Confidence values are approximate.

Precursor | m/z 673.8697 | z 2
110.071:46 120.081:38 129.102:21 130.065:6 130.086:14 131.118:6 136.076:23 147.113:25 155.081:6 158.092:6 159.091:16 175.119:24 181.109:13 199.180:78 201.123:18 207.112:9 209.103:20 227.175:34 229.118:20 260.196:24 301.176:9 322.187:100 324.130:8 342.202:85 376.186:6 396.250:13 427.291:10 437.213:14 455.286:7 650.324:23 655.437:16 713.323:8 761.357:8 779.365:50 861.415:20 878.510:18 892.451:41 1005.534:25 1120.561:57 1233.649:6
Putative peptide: LLDLIENVDFR (prob. 0.99)
Modified residues: none
Intensity explained: 66%
Cleavages seen: 9 of 10
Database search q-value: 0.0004
Precursor neutral mass: 1345.725 Da
Order not fixed by the main ion series: N7-V8
Identified fragments: imm(F) (120.08); y(1)-NH3 (158.09); y(1) (175.12); a(2) (199.18); internal LD-CO (201.12); b(2) (227.18); internal LD (229.12); y(2) (322.19); b(3) (342.20); a(4) (427.29); y(3) (437.21); b(4) (455.29); y(5) (650.32); y(6)-H2O (761.36); y(6) (779.37); y(7) (892.45); y(8) (1005.53); y(9) (1120.56); y(10) (1233.65)

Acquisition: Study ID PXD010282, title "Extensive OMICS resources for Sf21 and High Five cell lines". Species in the dataset: Spodoptera frugiperda and Trichoplusia ni. Sample details: strain: Sf21; material: cells; extract: tryptic peptides, high pH reversed-phase prefractionated; method: MaxQuant Andromeda peak list, HCD FTMS. Digestion: trypsin. Fragments with a clear isotope pattern were recalculated as singly charged ions.